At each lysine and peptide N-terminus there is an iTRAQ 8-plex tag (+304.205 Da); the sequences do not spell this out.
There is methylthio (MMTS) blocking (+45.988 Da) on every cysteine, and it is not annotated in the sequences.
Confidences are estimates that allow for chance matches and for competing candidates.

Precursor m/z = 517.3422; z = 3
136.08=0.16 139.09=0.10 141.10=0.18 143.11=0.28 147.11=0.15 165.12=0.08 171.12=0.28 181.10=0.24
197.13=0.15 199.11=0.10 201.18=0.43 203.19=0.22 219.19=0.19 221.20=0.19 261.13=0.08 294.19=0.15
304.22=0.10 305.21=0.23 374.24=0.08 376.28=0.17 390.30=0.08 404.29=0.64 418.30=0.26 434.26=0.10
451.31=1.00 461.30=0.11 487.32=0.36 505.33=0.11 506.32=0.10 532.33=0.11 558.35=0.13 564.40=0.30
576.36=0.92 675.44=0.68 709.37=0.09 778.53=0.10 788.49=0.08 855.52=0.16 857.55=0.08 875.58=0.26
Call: VTAVPTLLK
Est. probability: 0.99
Mods: only the fixed ones | Elemental formula: C58[13C]14H128N16[15N]2O18 | Theoretical neutral mass: 1549.0064 Da | Mass error: -1.1 ppm | Share of listed intensity explained: 52% | Bonds covered: 7 of 8 | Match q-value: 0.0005 | Stretches of unproven order: T6-L7
Peak annotations:
376.28: a1
404.29: b1
451.31: y1
487.32: b2-H2O
505.33: b2
558.35: b3-H2O
564.40: y2
576.36: b3
675.44: b4
778.53: y4
855.52: b6-H2O
875.58: y5

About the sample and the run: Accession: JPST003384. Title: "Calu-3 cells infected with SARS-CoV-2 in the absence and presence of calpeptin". The sample originates from Homo sapiens. Conditions of this sample: strain: Calu-3; material: cells. Enzyme: trypsin. The mass spectrometer was TripleTOF 5600.